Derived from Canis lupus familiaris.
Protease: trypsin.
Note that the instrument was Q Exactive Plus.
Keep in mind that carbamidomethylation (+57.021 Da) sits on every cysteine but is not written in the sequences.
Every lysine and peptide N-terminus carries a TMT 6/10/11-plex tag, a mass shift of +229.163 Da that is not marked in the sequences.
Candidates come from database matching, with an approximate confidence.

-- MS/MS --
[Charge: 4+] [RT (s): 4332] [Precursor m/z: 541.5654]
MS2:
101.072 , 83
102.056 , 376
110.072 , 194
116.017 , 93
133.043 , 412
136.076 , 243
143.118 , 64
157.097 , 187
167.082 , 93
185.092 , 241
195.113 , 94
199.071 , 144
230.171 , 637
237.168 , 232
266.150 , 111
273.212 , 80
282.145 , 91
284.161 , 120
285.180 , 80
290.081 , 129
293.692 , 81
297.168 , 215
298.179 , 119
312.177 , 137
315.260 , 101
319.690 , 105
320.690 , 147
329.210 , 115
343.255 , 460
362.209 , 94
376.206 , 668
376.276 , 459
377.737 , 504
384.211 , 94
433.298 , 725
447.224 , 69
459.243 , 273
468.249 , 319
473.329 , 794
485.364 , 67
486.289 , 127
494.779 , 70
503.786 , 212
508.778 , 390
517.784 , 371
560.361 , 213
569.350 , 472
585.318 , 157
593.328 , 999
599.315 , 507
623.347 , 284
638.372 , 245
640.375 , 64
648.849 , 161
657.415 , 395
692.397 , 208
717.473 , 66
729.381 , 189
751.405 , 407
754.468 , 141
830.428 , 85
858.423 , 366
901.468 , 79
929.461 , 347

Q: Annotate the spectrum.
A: y1 (376.276); y2 (473.329); y2 2+ (237.168); y3 (560.361); y4 (657.415); y4 2+ (329.210); y5 (754.468); y5 2+ (377.737); b3 (486.289); b4 (623.347); b4 2+ (312.177); b5 (751.405); b5 2+ (376.206); b7 2+ (468.249); b8 2+ (517.784); b9 2+ (599.315); b10 2+ (648.849); b7-H2O 2+ (459.243); b8-H2O 2+ (508.778); int PS-CO (157.097); int PS-H2O (167.082); int PS (185.092); int PP (195.113); int PSV-H2O (266.150); int PPS (282.145); int PSV (284.161); int VYV (362.209); int PSVY (447.224); imm Q (101.072); imm H (110.072); imm Y (136.076); tag ion (230.171)

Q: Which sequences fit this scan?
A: GQAHQPSVYVLPPSPK - 99%

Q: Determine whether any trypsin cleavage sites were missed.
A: There are none.

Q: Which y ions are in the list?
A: y1, y2, y3, y4 and y5.

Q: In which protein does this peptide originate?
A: Ig-like domain-containing protein (A0A8C0M3A1), residues 424 to 439; the same sequence is also encoded elsewhere (other genes: 3).

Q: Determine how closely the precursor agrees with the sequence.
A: Theory gives m/z 541.5636; the error is then +3.3 ppm.